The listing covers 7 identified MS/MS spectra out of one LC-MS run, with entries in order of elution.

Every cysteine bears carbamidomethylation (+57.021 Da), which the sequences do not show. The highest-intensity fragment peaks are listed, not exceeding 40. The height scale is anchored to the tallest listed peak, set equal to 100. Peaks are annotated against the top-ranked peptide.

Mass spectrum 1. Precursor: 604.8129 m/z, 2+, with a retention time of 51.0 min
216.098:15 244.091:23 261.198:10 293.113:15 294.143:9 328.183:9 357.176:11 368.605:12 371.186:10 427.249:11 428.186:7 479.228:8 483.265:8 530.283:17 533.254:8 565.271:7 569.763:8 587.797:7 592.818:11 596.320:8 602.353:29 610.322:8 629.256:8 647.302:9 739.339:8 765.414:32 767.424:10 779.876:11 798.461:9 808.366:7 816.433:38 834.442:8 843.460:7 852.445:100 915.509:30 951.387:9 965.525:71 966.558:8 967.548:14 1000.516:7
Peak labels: 602.35: y5 | 765.41: y6 | 852.45: y7 | 965.53: y8 | 483.27: y8++ | 244.09: b2 | 357.18: b3 | 834.44: y7-H2O | 216.10: a2
Proposed sequence: DQLSYDQVLK
Match confidence: high
Chemical formula: C53H85N13O19 | Precursor mass error: +2.3 ppm | Matched intensity: 47%

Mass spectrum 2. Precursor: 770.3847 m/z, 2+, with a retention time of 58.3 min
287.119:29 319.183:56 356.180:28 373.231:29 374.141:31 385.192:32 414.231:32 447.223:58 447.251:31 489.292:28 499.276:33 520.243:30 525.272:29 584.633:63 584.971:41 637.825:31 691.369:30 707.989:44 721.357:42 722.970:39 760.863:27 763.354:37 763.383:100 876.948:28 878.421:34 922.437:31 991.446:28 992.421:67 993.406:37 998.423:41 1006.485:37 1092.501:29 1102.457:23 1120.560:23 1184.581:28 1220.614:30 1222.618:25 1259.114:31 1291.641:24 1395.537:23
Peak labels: 763.38: y7 | 1006.49: y9 | 1220.61: y11 | 1291.64: y12 | 878.42: b8 | 637.83: y12-NH3++
Proposed sequence: TFATIQDTITGDTR
Match confidence: high
Chemical formula: C65H106N18O25 | Precursor mass error: -1.8 ppm | Matched intensity: 18%

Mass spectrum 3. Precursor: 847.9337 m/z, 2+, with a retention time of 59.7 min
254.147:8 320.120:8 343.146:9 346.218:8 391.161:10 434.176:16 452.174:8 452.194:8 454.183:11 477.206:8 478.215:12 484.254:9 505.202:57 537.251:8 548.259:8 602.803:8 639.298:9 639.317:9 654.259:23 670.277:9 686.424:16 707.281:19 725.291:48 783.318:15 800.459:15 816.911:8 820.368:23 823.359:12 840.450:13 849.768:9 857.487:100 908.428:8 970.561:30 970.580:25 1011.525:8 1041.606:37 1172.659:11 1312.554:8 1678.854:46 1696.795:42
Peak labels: 686.42: y6 | 800.46: y7 | 857.49: y8 | 970.56: y9 | 1041.61: y10 | 1172.66: y11 | 654.26: b6 | 725.29: b7 | 840.45: y8-NH3 | 505.20: b5-H2O | 707.28: b7-H2O | 820.37: b8-H2O
Proposed sequence: SNASYMAIGNAQQLVK
Match confidence: high
Chemical formula: C72H119N21O24S | Precursor mass error: +4.2 ppm | Matched intensity: 53%

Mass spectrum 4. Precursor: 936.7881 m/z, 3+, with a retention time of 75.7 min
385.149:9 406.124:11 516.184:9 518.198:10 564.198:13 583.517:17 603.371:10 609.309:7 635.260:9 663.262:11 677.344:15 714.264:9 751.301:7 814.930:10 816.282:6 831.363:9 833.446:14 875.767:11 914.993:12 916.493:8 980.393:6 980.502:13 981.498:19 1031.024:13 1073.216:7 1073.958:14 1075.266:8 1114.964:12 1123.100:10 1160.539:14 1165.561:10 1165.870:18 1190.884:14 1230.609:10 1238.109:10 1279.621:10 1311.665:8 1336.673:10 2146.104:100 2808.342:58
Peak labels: 814.93: y14++ | 914.99: y16++ | 980.50: y17++ | 2146.10: y19 | 1123.10: y20++ | 1238.11: y22++ | 1311.67: y23++ | 564.20: b5 | 663.26: b6 | 980.39: b9 | 831.36: b8-H2O
Proposed sequence: ADFDDVSVMSLYLPSGTNIDRLDHK
Match confidence: high
Chemical formula: C122H190N32O42S | Precursor mass error: -0.4 ppm | Matched intensity: 35%

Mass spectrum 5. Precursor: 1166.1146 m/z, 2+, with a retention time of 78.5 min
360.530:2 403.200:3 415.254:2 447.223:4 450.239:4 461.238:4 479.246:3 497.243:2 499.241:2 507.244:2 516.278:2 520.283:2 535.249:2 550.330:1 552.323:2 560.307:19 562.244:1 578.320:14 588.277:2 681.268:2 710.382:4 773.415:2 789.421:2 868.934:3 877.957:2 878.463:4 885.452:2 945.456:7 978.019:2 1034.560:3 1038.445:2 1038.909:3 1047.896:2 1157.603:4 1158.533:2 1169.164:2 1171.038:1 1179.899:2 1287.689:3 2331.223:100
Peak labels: 945.46: y9 | 1157.60: y11 | 479.25: b4 | 578.32: b5 | 789.42: b7 | 1287.69: b12 | 868.93: y17-NH3++ | 461.24: b4-H2O | 560.31: b5-H2O | 2331.22: prec | 415.25: TITV internal
Proposed sequence: YTITVPNQSAVLVFSYVGSASK
Match confidence: high
Chemical formula: C107H167N25O33 | Precursor mass error: -0.5 ppm | Matched intensity: 71%

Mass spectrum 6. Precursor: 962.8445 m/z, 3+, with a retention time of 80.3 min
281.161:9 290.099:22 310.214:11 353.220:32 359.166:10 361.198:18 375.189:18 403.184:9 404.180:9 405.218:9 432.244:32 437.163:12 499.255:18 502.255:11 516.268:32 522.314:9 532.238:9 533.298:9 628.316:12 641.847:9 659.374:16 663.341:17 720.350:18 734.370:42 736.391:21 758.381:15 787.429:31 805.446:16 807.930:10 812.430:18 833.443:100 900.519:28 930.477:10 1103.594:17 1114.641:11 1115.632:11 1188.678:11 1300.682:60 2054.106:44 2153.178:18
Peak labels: 432.24: y4 | 659.37: y6 | 787.43: y7 | 900.52: y8 | 1300.68: y13 | 758.38: y16++ | 807.93: y17++ | 2054.11: y22 | 2153.18: y23 | 290.10: b3 | 403.18: b4 | 516.27: b5 | 663.34: b6 | 734.37: b7 | 833.44: b8 | 930.48: b9 | 641.85: y13-H2O++ | 1103.59: y24-H2O++ | 375.19: a4 | 805.45: a8 | 310.21: VPL internal | 353.22: PLAA internal
Proposed sequence: SSDILFAVPLAASVGSAGGGTQIQNIADVK
Match confidence: high
Chemical formula: C126H208N34O43 | Precursor mass error: -0.6 ppm | Matched intensity: 72%

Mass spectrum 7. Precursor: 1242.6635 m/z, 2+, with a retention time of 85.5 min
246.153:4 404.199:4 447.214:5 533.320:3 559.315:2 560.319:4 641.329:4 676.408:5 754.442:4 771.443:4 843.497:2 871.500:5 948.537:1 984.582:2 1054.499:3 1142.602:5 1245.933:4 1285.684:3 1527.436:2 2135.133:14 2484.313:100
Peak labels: 246.15: y2 | 559.32: y5 | 871.50: y8 | 984.58: y9 | 1285.68: y11 | 2135.13: y20 | 447.21: b4 | 2484.31: prec
Proposed sequence: TTFPLPLAEAASWDLQAIELAAR
Match confidence: high
Chemical formula: C114H178N28O34 | Precursor mass error: +2.6 ppm | Matched intensity: 76%

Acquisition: Species: Flavobacterium johnsoniae. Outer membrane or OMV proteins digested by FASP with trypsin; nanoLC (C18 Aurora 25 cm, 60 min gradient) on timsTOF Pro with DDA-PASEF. Experimental condition: medium: CYE medium. Peptides were generated by digestion with trypsin. MS instrument: timsTOF Pro.